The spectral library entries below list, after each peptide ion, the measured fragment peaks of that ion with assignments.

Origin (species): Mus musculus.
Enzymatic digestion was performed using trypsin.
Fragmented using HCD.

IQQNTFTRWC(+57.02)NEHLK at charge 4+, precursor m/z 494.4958
	994.414  13
	847.349  13
	695.835  14 [y10++]
	659.436  4
	640.342  4 [y5]
	622.802  18 [y9++ M+1]
	622.303  15 [y9++]
	572.601  4 [b13+++]
	552.246  4
	492.708  13
	437.176  4
	397.257  10 [y3]
	381.152  4 [internal NEH]
	370.207  4 [b3]
	260.197  19 [y2]
	257.124  4 [internal QQ]
	251.150  11 [internal HL]
	249.098  4
	242.150  17 [b2]
	240.098  4
	239.114  5
	225.123  10 [b2-NH3]
	225.098  4
	223.155  5 [internal HL-CO]
	221.129  12
	187.108  28
	181.060  6
	159.092  10 [imm. W]
	147.113  27 [y1]
	135.034  5
	135.030  6
	131.118  26
	130.086  23 [y1-NH3]
	130.065  12
	129.102  26 [y1-H2O]
	129.066  23
	128.082  4
	120.081  56 [imm. F]
	110.072  100 [imm. H]
	101.071  16 [imm. Q]
Est. probability: 0.99